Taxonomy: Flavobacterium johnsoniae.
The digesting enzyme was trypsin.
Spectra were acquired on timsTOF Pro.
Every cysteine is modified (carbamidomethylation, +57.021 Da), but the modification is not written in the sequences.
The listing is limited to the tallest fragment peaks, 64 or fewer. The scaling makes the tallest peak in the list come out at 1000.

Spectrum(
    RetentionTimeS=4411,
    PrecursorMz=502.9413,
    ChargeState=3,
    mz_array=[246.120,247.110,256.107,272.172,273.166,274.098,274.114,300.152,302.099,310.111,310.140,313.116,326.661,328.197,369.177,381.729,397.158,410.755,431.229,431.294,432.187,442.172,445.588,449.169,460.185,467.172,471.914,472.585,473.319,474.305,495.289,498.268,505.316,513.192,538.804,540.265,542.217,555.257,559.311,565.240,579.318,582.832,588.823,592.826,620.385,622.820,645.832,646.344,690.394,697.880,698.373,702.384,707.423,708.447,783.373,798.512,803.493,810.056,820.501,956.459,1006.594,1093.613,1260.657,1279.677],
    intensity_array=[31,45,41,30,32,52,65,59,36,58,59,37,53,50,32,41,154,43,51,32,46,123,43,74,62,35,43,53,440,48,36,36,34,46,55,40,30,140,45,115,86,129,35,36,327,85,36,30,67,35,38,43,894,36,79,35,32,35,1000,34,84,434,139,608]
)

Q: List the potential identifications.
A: NIDASWLSFGKLR [0.99]

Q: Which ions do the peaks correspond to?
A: 473.319 y4, 620.385 y5, 707.423 y6, 820.501 y7, 410.755 y7²⁺, 1093.613 y9, 582.832 y10²⁺, 1279.677 y11, 690.394 y6-NH3, 783.373 b7-NH3, 300.152 internal-IDA, 460.185 internal-DASW

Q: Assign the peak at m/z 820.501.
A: It is y7 at m/z 820.501: the last 7 residues (LSFGKLR), charge 1+.

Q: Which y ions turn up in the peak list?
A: y4, y5, y6, y7, y9, y10 and y11.

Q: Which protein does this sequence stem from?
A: SusC-like TonB-dependent receptor (Fjoh_0403, A5FMY7), residues 683 to 695.

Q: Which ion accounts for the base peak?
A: The signal at m/z 820.501 corresponds to y7, namely the last 7 residues (LSFGKLR), charge 1+.